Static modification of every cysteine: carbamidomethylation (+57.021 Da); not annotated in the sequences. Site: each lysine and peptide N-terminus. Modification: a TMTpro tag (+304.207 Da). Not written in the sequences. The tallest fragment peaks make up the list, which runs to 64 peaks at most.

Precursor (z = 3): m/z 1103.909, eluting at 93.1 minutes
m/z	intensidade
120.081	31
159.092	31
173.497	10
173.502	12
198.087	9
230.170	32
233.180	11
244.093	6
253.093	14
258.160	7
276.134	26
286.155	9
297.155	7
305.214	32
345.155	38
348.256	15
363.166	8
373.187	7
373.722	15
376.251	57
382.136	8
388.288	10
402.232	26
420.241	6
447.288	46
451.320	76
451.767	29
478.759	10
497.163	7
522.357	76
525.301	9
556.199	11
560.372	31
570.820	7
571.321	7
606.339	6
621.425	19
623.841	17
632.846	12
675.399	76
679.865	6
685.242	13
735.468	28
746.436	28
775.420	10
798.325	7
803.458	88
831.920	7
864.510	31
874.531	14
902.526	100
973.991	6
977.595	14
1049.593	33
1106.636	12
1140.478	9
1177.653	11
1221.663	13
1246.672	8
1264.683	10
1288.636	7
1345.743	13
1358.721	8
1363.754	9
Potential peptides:
#1 AALDAGVFQSVWVSTDHDEIENVAK [near certain]
Elemental formula: C135[13C]14H231N33[15N]4O47
Theoretical neutral mass: 3308.7174 Da
Intensity explained: 78%
Bond coverage: 20 of 24
Fragment assignments: b7 (902.526); b6 (803.458); y1 (451.320); y2 (522.357); b4 (675.399); b1 (376.251); b2 (447.288); FQS-H2O internal (345.155); b8 (1049.593); tag ion (305.214); b3 (560.372); W immonium (159.092); F immonium (120.081); y5 (864.510); y4 (735.468); b5 (746.436); FQ internal (276.134); y3 (621.425); a1 (348.256); DH internal (253.093); a7 (874.531); y6 (977.595); b11-H2O (1345.743); y8 (1221.663); y7 (1106.636); b9 (1177.653); b10 (1264.683); VW internal (286.155); b11 (1363.754); y9 (1358.721); FQS internal (363.166); b10-H2O (1246.672); HDE internal (382.136); VW-CO internal (258.160); SVW internal (373.187); DHDE internal (497.163); y9(2+) (679.865); EN internal (244.093); y14(2+) (973.991)

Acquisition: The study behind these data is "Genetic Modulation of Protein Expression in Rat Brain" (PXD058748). Taxon: Rattus norvegicus. Sample conditions: material: whole brain. Digestion: trypsin. Mass spectrometer Orbitrap Fusion, fragmentation HCD.